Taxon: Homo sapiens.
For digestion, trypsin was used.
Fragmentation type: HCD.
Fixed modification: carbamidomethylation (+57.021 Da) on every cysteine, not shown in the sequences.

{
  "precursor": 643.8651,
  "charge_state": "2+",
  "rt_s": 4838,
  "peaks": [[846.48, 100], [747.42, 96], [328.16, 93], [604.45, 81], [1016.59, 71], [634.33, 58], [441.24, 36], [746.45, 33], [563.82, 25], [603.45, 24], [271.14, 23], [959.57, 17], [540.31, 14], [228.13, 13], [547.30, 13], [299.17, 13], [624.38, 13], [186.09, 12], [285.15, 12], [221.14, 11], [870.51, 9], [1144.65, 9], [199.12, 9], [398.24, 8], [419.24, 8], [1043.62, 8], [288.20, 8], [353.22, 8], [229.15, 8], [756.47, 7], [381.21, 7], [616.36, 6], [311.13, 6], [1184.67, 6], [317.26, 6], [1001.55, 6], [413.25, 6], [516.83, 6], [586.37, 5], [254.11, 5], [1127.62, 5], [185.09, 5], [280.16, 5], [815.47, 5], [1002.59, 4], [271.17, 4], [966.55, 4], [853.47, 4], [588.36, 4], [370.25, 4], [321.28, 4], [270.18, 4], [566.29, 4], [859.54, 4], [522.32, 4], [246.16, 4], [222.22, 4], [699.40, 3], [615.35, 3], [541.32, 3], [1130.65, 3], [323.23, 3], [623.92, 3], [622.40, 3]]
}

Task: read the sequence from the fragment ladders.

The precursor is at m/z 643.8651, its charge is 2+, and its neutral mass is 1285.716 Da.

We read the y series from the C-terminus, starting from water plus a proton (19.018):
y2 288.20: +269.18 = a gap consistent with L/I + R
y3 419.24: +131.04 = M
y4 547.30: +128.06 = Q
y5 634.33: +87.03 = S
y6 747.42: +113.09 = L/I
y7 846.48: +99.06 = V
y8 959.57: +113.09 = L/I
y9 1016.59: +57.02 = G
y10 1144.65: +128.06 = Q
Between the last y ion and the whole peptide (MH+): 142.07 = possibly A + A

b ions in order from the N-terminus, measured from a proton (1.007):
b2 271.14: +270.13 = a gap consistent with N + R
b3 328.16: +57.02 = G
b4 441.24: +113.08 = L/I
b5 540.31: +99.07 = V

So far the sequence reads [142.07 Da]QGLVLSQM[269.18 Da], with masses in place of the unread parts. I and L are not distinguished.

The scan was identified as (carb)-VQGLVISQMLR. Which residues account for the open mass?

- (carb)-V: calculated 142.074, observed 142.07
- LR: calculated 269.185, observed 269.18
Calculated mass 1285.718 Da; observed 1285.716 Da.

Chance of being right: 99%
Explained peaks:
186.09 internal-QG
254.11 b2-NH3
270.18 internal-GLV
271.14 b2
271.17 y2-NH3
288.20 y2
299.17 internal-QGL
311.13 b3-NH3
328.16 b3
398.24 internal-QGLV
413.25 a4
419.24 y3
441.24 b4
540.31 b5
547.30 y4
563.82 y10-H2O++
634.33 y5
747.42 y6
846.48 y7
959.57 y8
1016.59 y9
1127.62 y10-NH3
1144.65 y10